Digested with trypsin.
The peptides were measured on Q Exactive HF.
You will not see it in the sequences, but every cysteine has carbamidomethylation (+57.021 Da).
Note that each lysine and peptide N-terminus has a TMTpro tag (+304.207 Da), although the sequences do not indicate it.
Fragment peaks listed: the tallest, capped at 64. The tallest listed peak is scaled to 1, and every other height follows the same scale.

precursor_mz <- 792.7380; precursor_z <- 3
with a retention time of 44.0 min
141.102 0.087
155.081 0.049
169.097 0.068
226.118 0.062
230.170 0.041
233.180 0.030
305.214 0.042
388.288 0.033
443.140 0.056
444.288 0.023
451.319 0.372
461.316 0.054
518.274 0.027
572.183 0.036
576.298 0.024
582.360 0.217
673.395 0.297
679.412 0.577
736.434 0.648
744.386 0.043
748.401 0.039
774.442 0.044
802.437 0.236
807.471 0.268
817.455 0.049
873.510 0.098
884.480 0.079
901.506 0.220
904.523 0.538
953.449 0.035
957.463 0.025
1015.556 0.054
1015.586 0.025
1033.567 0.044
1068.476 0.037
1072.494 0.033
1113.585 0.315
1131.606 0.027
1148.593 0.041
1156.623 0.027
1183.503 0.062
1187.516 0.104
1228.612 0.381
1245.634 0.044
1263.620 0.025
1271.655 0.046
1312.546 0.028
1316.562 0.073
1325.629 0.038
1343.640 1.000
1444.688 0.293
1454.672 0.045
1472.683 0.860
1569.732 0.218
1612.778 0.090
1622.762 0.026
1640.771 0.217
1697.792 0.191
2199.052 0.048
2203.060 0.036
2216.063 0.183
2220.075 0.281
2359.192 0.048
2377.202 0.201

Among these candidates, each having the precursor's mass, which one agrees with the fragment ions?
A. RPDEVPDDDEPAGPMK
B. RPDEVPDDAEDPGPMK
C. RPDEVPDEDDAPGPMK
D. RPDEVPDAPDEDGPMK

Answer: A
Matched b and y ion counts: 20 for A, 14 for B, 14 for C and 12 for D.

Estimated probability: 99%
Fragment ions: 451.319 = y1 +K, 582.360 = y2 +M, 679.412 = y3 +P, 736.434 = y4 +G, 807.471 = y5 +A, 904.523 = y6 +P, 1033.567 = y7 +E, 1148.593 = y8 +D, 1263.620 = y9 +D, 461.316 = b1 +R, 673.395 = b3 +PD, 802.437 = b4 +E, 901.506 = b5 +V, 1113.585 = b7 +PD, 1228.612 = b8 +D, 1343.640 = b9 +D, 1472.683 = b10 +E, 1569.732 = b11 +P, 1640.771 = b12 +A, 1697.792 = b13 +G, 1015.556 = y7-H2O, 884.480 = b5-NH3, 1325.629 = b9-H2O, 1454.672 = b10-H2O, 1622.762 = b12-H2O, 774.442 = a4, 873.510 = a5, 1444.688 = a10, 1612.778 = a12, 141.102 = int PA-CO, 155.081 = int GP, 169.097 = int PA, 226.118 = int PAG, 443.140 = int PDDD, 572.183 = int PDDDE, 305.214 = intact tag